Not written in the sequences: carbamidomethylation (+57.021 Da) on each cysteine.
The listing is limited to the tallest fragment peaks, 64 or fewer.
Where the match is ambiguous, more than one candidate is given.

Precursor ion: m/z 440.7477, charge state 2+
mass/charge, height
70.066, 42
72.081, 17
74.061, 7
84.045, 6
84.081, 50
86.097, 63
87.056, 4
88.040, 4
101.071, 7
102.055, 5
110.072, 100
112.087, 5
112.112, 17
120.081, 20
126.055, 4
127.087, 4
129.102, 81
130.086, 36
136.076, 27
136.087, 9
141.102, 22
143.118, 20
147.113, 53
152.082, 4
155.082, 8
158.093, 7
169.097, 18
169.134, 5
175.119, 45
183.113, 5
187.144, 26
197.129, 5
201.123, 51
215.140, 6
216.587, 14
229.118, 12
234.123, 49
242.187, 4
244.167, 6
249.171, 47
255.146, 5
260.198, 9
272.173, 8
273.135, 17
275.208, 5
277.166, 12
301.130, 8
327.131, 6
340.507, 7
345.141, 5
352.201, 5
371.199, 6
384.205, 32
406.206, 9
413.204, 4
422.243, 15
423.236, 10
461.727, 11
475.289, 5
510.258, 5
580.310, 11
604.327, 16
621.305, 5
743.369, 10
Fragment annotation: 147.113 y1 +K, 260.198 y2 +L, 475.289 y4 +TN, 604.327 y5 +E, 371.199 y6^2+ +H, 277.166 b2 +[+26.0157]-IH, 406.206 b3 +E, 621.305 b5 +TN, 129.102 y1-18, 130.086 y1-17, 242.187 y2-18, 112.112 a1, 249.171 a2, 327.131 internal ETN-18, 345.141 internal ETN, 74.061 imm T, 84.045 imm E-18, 84.081 imm K-17, 86.097 imm L/I, 87.056 imm N, 102.055 imm E, 110.072 imm H
Top hit: [+26.0157]-IHETNLK (85%)
Calculated mass: 879.4814 Da | Precursor error: -0.6 ppm | From protein: Aconitate hydratase, mitochondrial (Aco2, Q99KI0) | Residues: 694-700

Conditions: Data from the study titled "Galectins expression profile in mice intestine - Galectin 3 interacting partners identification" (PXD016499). The sample derives from Mus musculus. Sample conditions: strain: C57BL/6; material: jejunum enterocytes. Enzymatic digestion was performed using trypsin. Fragmentation mode: HCD.